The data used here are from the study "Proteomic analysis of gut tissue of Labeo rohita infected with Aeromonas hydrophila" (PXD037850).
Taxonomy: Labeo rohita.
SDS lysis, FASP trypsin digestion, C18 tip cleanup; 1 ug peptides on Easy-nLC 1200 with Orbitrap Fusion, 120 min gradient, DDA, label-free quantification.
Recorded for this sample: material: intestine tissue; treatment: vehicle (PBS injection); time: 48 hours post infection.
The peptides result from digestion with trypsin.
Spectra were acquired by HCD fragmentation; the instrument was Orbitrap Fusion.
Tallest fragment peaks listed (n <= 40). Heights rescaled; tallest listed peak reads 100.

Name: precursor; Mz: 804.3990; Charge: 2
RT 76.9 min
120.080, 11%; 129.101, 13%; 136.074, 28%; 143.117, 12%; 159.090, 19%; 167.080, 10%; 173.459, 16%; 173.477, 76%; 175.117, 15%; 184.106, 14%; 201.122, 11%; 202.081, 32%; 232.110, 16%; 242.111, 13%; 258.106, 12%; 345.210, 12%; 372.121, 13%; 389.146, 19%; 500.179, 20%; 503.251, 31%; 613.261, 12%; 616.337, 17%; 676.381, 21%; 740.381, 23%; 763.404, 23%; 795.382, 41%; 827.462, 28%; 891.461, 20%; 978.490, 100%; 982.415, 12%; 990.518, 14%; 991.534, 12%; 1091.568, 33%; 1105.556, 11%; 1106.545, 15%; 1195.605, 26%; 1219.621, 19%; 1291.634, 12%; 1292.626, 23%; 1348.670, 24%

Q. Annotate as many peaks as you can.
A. 120.080 = Imm-F | 175.117 = y1+ | 201.122 = IS internal | 232.110 = a2+ | 258.106 = EQ internal | 372.121 = b3-NH3+ | 389.146 = b3+ | 500.179 = b4-NH3+ | 503.251 = y5+ | 613.261 = b5-NH3+ | 616.337 = y6+ | 763.404 = y7+ | 795.382 = prec-H2O++ | 891.461 = y8+ | 978.490 = y9+ | 1091.568 = y10+ | 1219.621 = y11+ | 1348.670 = y12+

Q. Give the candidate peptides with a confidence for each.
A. QMEQISQFLGAAER
Estimated probability: 99%

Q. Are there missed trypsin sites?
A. Missed sites: 0.

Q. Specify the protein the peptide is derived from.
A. Transgelin (ROHU_005320, A0A498LHR2), residues 88 to 101.

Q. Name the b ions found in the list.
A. b3.

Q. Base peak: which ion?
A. m/z 978.490 is identified as y9+, representing the last 9 residues (SQFLGAAER), charge 1+.